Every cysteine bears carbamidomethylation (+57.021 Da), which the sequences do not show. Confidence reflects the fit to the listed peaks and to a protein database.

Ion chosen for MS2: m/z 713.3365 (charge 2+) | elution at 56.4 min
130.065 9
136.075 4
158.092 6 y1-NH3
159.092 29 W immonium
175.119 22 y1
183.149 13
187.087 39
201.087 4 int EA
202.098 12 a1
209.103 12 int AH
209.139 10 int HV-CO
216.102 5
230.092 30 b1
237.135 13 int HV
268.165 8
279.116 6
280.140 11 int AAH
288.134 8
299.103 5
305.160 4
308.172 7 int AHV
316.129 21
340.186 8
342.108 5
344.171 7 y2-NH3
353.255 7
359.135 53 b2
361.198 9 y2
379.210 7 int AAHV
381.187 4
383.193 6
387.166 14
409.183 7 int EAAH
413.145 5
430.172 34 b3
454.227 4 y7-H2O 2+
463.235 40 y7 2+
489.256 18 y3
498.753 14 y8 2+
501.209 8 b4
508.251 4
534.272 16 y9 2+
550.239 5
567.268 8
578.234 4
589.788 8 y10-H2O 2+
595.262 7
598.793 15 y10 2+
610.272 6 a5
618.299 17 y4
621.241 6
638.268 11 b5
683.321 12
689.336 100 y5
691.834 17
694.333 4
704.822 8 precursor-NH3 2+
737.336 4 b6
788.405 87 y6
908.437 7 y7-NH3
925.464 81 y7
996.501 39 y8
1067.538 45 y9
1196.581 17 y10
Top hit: (carb)-WEAAHVAEQWR 0.99
Chemical formula: C64H88N20O18; Theoretical neutral mass: 1424.6585 Da; Explained intensity: 78%; Bonds covered: 10 of 10; Neutral mass: 1424.658 Da

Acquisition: This one is from Homo sapiens. Experimental condition: clinical group: histologically normal; time: adult; material: CD4+ T cells; extract: basic reversed-phase peptide fractionation; method: basic reversed-phase fractionation, LTQ Orbitrap Elite; fraction: 04. Note that fragmentation was by HCD.